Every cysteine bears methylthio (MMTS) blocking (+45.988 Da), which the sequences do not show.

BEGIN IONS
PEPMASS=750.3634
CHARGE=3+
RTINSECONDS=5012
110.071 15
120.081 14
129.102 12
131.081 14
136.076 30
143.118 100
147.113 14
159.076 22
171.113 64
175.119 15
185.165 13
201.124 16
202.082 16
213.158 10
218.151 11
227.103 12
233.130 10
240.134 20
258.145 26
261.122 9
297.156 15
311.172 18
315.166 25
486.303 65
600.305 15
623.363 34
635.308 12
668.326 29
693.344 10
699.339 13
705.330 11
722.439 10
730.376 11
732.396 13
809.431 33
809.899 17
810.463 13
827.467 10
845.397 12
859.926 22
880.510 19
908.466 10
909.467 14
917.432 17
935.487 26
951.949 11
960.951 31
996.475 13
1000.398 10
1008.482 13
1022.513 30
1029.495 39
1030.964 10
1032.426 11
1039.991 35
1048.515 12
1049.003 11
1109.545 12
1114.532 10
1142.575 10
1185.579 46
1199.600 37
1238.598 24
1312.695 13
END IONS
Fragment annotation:
- H immonium, 110.07
- internal SA-CO, 131.08
- a2, 143.12
- internal SA, 159.08
- b2, 171.11
- y1, 175.12
- b3-H2O, 240.13
- b3, 258.15
- b4-H2O, 311.17
- y4, 486.30
- y11(2+), 600.31
- y5, 623.36
- y6, 722.44
- y13(2+), 730.38
- y16(2+), 859.93
- y8, 880.51
- y17(2+), 917.43
- y18-H2O(2+), 951.95
- y18(2+), 960.95
- y19(2+), 996.48
- y9, 1029.50
- y20-H2O(2+), 1030.96
- y20(2+), 1039.99
- y10, 1142.58
- y11, 1199.60
- y12, 1312.70
Proposed peptide: AVSASDTGTM[+15.9949]LGLCASVHPLTR (99%)
PTMs: oxidation on M10
Molecular formula: C92H157N27O32S3
Calculated mass: 2248.0650 Da
Precursor error: +1.5 ppm
Intensity explained: 53%
Cleavages seen: 15 of 21
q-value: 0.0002
Neutral mass: 2248.068 Da

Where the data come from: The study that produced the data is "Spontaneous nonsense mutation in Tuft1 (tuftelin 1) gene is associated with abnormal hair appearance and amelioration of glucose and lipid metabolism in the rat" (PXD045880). The sample comes from Rattus norvegicus. Conditions of this sample: strain: BXH6 recombinant inbred; material: liver; genotype: wild type. Digestion protease: trypsin. Instrument: Orbitrap Exploris 480 (fragmentation by HCD).